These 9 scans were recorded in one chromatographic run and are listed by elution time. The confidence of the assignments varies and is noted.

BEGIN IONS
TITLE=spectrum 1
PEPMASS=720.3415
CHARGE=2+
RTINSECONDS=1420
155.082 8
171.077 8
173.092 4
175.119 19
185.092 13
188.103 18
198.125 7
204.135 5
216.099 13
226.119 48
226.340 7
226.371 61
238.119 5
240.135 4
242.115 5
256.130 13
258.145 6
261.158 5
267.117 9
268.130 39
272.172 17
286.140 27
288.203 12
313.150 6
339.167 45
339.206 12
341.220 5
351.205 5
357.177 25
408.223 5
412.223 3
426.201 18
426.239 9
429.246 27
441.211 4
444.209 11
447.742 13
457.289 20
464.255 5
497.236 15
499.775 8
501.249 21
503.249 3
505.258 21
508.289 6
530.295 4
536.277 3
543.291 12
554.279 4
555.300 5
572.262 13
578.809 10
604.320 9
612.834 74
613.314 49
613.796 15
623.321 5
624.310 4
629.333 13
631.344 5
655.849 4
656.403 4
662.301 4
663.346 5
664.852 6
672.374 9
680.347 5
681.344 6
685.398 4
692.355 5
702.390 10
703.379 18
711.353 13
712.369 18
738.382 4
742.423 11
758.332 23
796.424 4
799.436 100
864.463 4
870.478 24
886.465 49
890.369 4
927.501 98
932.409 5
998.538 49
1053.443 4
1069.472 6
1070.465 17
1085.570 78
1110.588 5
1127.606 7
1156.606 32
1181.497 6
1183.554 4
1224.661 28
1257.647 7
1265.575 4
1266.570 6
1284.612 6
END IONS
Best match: VDTDDRTEGYLR (35%)
Peak annotations:
ion	m/z
y1	175.119
y2	288.203
y7(2+)	447.742
y8(2+)	505.258
y4	508.289
y11-NH3(2+)	662.301
y6	738.382
b8	932.409
b11	1265.575

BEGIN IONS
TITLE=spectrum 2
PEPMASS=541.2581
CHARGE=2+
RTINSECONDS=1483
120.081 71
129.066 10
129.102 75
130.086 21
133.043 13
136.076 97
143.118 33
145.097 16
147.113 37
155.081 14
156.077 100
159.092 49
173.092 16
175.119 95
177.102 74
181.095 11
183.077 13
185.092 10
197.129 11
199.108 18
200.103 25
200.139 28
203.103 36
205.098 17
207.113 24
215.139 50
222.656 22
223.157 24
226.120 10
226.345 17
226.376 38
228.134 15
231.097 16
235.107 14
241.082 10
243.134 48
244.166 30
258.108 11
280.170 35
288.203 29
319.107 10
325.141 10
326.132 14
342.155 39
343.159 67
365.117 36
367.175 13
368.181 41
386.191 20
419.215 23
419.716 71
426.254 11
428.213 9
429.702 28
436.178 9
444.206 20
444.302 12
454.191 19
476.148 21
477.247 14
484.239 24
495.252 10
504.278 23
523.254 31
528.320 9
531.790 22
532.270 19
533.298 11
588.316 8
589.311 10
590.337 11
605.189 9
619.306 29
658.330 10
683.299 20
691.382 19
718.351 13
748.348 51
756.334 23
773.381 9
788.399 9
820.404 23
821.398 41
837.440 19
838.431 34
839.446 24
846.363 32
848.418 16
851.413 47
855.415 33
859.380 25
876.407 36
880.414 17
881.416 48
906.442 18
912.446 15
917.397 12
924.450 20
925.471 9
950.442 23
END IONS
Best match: TEC[+57.0215]TLC[+57.0215]GIK (80%) or GFQEDSEIR as its M+1 isotope (5%)
The evidence is split between these peptides.
Peak annotations (top candidate):
ion	m/z
y1-H2O	129.102
y1-NH3	130.086
imm. C(cam)	133.043
y1	147.113
a2	203.103
b2	231.097
y4	477.247
y5	590.337
y6	691.382
y7	851.413

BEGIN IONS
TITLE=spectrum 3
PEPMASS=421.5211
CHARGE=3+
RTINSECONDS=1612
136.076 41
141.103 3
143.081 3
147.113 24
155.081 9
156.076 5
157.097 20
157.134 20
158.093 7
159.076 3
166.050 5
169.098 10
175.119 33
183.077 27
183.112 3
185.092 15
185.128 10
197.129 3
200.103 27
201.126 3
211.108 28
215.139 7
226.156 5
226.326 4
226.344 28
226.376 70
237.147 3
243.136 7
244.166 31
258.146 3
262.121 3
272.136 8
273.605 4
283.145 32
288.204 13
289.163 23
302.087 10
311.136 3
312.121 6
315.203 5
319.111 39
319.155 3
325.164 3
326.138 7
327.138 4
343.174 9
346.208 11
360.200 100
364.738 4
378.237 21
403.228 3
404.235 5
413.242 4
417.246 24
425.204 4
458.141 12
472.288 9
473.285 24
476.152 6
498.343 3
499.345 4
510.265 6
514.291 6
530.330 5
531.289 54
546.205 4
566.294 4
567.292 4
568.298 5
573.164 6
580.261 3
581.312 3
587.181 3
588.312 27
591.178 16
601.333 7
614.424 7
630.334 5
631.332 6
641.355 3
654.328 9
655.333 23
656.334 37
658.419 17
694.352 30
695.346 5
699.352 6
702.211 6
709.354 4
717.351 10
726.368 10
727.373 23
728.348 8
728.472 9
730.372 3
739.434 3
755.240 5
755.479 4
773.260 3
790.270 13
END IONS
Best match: unassigned

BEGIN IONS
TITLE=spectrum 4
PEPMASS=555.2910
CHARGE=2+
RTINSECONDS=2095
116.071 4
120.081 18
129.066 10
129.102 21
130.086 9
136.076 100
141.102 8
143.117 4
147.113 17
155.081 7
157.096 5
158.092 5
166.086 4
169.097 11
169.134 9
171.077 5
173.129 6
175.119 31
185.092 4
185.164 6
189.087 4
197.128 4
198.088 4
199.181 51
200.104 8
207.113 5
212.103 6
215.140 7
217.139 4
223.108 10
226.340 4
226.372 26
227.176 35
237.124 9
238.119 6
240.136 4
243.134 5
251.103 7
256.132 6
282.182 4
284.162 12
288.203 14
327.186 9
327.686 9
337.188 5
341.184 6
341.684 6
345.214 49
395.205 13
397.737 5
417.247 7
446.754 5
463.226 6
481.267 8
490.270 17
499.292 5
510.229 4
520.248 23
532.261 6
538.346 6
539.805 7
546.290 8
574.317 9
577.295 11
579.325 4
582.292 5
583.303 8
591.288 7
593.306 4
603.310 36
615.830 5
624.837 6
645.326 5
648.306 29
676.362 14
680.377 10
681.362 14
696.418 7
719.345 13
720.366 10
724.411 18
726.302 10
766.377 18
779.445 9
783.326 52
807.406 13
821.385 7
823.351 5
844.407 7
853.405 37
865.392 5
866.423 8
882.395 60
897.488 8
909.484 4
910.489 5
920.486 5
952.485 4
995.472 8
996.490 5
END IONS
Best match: unidentified
Some peaks fit a peptide that may have been co-isolated: GRKEPGVPASVSTVSYGELER [z=4] - y1 175.119, y3 417.247, y4 546.290, y5 603.310, b7 724.411, y6 766.377, y7 853.405

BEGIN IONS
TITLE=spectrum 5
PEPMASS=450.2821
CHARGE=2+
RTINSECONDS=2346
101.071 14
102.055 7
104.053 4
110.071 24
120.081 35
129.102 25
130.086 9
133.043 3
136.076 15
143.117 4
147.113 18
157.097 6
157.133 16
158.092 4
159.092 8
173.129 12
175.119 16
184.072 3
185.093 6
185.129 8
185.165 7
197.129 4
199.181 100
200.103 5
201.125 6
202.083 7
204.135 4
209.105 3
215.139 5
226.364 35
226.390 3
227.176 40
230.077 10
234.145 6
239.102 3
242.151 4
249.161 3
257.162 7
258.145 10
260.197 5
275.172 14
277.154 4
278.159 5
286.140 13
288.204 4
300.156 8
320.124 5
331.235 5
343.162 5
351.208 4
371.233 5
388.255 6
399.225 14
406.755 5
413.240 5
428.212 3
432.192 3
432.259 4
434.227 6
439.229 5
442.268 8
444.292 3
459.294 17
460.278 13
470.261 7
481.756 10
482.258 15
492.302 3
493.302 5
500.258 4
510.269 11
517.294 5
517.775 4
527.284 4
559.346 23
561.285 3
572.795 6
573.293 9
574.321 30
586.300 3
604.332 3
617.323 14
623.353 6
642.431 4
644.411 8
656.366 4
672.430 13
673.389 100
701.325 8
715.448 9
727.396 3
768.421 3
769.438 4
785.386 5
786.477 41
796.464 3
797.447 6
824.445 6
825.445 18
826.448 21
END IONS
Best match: ILVDALQK (99%)
Share of listed intensity explained: 45%; Protein match: Renin receptor (ATP6AP2, O75787); Order not fixed by the main ion series: none
Peak annotations:
ion	m/z
imm. Q	101.071
y1-H2O	129.102
y1-NH3	130.086
y1	147.113
a2	199.181
b2	227.176
y2-H2O	257.162
y2-NH3	258.145
y2	275.172
internal VDA	286.140
internal DAL	300.156
y3-NH3	371.233
y3	388.255
internal LVDA	399.225
internal DALQ	428.212
y4-NH3	442.268
y4	459.294
y5	574.321
y6-NH3	656.366
y6	673.389
y7	786.477
Probable second peptide in the scan: NDLVEALK [z=2] - b2 230.077, y2 260.197, y3 331.235, b3 343.162, y4 460.278, y5 559.346, y6 672.430

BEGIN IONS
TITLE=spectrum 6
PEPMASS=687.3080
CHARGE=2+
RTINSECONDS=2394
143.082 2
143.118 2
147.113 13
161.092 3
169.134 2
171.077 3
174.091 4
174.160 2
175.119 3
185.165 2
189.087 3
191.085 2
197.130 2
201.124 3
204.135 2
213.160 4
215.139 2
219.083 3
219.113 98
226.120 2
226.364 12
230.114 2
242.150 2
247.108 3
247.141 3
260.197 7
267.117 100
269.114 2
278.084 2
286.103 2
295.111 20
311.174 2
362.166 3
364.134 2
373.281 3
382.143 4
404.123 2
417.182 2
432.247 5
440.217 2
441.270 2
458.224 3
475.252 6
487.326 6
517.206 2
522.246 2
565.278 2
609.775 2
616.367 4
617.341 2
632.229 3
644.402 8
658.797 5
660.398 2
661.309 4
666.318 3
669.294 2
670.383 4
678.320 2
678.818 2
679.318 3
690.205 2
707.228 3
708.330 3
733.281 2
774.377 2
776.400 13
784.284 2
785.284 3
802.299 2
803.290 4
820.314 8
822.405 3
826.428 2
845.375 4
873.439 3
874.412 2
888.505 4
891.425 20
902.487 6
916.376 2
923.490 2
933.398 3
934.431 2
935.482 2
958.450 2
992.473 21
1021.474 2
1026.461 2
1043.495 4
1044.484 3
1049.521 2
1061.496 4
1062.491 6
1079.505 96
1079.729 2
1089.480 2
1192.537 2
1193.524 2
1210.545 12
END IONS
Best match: no peptide assigned

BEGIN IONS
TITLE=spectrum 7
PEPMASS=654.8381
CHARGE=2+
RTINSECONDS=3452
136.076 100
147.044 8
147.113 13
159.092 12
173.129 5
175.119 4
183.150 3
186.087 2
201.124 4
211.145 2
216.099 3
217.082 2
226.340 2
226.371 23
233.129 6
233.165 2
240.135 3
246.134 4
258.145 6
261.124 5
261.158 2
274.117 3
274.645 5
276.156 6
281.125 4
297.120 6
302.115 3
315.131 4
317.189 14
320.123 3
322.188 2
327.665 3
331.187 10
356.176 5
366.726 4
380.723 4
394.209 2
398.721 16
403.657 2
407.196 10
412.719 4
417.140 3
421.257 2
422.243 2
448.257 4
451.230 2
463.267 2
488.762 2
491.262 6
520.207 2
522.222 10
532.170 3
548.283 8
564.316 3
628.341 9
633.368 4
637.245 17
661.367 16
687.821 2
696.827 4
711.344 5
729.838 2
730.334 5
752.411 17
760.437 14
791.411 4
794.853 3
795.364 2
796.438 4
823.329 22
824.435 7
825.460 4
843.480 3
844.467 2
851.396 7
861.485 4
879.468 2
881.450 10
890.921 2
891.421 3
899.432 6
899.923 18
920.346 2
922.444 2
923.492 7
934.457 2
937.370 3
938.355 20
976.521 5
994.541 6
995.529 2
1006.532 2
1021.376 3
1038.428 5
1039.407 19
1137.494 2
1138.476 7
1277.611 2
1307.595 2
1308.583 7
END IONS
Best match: EGQIEPSFVFR (55%)
Peak annotations:
ion	m/z
y1	175.119
b3-H2O	297.120
b3	315.131
y2	322.188
y3	421.257
y8-H2O(2+)	488.762
y6	752.411
y7	881.450
y8-H2O	976.521
y8	994.541

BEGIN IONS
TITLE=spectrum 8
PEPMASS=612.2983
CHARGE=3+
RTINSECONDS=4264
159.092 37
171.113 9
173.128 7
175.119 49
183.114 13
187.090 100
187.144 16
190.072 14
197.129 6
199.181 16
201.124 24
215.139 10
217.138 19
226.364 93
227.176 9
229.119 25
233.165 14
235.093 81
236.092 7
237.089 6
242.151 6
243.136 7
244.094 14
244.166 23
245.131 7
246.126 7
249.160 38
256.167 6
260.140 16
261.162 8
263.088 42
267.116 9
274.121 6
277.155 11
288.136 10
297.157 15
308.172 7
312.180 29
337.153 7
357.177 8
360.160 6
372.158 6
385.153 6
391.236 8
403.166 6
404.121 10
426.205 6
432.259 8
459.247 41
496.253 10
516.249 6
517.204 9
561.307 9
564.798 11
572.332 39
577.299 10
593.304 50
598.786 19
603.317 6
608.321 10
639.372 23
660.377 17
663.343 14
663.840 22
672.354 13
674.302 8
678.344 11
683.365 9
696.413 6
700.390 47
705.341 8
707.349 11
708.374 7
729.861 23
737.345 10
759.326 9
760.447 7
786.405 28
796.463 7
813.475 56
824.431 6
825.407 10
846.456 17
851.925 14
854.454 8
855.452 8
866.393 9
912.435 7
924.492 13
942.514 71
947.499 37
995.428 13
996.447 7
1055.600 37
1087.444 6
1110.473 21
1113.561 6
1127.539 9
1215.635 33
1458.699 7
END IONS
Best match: no reliable match
Some peaks fit a peptide that may have been co-isolated: MMLDQC[+57.0215]LELQLFHR [z=3] - y1 175.119, b2 263.088, y2 312.180, y3 459.247, y4 572.332, y5 700.390, y6 813.475, y7 942.514, y8 1055.600, y9 1215.635

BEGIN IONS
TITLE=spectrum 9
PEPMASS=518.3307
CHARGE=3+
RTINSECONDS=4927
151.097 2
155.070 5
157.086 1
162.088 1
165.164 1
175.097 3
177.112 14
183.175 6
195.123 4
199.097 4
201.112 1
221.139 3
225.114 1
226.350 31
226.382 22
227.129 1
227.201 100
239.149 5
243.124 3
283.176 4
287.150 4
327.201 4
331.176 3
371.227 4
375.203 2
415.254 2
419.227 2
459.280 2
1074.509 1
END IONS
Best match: none found

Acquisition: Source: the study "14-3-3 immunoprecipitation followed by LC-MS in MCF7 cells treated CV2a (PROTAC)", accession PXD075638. Species sampled: Homo sapiens. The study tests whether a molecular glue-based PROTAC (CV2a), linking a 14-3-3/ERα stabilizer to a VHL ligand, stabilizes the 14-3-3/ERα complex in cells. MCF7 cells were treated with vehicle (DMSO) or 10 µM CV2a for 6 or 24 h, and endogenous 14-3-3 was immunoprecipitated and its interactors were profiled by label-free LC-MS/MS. The digestion used trypsin. Precursors were fragmented using HCD; instrument: Orbitrap Exploris 480.